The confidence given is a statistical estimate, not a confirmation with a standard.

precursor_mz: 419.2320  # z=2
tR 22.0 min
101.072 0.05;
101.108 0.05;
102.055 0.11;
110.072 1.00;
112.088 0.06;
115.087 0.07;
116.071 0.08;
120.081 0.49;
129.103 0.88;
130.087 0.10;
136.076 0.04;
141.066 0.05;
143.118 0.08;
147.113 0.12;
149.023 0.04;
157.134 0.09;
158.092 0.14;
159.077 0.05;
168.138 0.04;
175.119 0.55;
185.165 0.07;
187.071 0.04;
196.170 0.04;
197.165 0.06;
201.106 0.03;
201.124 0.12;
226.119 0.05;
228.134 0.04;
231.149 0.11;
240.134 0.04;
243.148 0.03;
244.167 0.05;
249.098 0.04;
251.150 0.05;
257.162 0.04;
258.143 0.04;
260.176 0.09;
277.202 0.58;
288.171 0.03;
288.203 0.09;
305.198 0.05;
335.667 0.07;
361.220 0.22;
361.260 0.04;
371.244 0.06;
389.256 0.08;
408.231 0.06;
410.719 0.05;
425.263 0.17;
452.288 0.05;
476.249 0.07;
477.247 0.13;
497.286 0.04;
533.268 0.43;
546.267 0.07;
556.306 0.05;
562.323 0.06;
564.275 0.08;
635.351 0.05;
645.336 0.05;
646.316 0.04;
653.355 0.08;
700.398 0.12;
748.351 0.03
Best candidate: HLPQ(+0.98)SVR 0.98
Chemical formula: C36H60N12O11; Matched intensity: 33%; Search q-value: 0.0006; Source protein: Pre-mRNA-processing factor 6 (PRPF6, O94906); Residues: 368-374; Protein's organism: Homo sapiens; Neutral mass: 836.449 Da
Peak labels:
mz,ion
110.072,Imm-H
112.088,Imm-R-17
158.092,y1-17
175.119,y1
251.150,b2
257.162,y2-17
361.220,y3
410.719,parent-17^2
477.247,b4
546.267,b5-18
564.275,b5
645.336,b6-18
646.316,b6-17
700.398,y6

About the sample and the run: This one is from Homo sapiens. Conditions of this sample: material: cells; health: clear cell renal cell carcinoma; treatment: anti-PAX8 pull-down. Proteins were subjected to digestion with trypsin. Run on Q Exactive, fragmented with HCD.